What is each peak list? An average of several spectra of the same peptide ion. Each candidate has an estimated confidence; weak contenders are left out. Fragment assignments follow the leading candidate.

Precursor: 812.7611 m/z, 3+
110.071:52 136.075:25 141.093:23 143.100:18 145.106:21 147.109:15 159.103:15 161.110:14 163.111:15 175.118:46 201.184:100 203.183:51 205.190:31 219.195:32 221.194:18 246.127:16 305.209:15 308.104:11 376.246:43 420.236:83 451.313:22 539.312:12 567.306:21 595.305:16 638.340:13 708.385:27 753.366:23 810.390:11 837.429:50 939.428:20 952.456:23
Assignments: 175.118: y1; 305.209: tag ion; 420.236: b1; 539.312: a2; 567.306: b2; 595.305: y4; 638.340: b3; 708.385: y5; 753.366: b4; 810.390: b5; 837.429: y6; 939.428: b6; 952.456: y7
Proposed peptide: [iTRAQ8plex]-DFADGELK[iTRAQ8plex]DELFC[Carbamidomethyl]IR (0.99)
Share of listed intensity explained: 41%; Cleavages seen: 11 of 14; Protein's organism: Arabidopsis thaliana; Order not shown by the fragments: L7-K8, F12-I14

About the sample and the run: Species: Arabidopsis thaliana. These are HCD spectra.